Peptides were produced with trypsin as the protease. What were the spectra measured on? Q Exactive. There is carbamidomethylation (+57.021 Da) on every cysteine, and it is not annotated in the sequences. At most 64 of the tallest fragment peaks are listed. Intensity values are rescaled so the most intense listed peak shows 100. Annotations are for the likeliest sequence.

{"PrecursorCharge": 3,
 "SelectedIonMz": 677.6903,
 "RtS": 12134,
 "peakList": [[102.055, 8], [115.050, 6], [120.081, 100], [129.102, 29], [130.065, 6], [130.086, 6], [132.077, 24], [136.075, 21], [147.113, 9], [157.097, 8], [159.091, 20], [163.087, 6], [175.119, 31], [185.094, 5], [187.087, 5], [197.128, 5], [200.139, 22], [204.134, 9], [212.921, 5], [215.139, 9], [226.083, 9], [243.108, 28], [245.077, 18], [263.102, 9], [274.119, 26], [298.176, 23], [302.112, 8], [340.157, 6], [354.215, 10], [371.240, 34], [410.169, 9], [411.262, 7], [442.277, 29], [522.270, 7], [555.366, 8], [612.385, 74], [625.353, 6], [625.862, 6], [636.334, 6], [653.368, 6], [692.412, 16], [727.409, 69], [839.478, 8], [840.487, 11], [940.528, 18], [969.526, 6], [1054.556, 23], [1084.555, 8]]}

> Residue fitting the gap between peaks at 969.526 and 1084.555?
The gap is 115.029, which matches aspartate (D), residue mass 115.027.

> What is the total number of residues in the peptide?
Its length is 18 residues.

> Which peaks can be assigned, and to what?
y1 +R: 175.119
y3 +PV: 371.240
y4 +A: 442.277
y5 +L: 555.366
y6 +G: 612.385
y7 +D: 727.409
y8 +I: 840.487
y9 +E: 969.526
y10 +D: 1084.555
b2 +NQ: 243.108
b3 +P: 340.157
b6 +SII: 653.368
y3-NH3: 354.215
y6-NH3(2+): 298.176
b2-NH3: 226.083
b4-NH3: 410.169
b5-H2O: 522.270
b6-NH3: 636.334
PV internal: 197.128
DE internal: 245.077
FD internal: 263.102
PSII internal: 411.262
E immonium: 102.055
F immonium: 120.081

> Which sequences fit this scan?
* NQPSIIFFDEIDGLAPVR [99%]

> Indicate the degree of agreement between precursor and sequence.
Expected m/z 677.6897; deviation +0.9 ppm.

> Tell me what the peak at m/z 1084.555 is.
mz=1084.555; ion=y10; description=the last 10 residues (DEIDGLAPVR), charge 1+

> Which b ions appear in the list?
b2, b3 and b6.

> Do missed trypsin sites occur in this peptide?
Zero missed sites.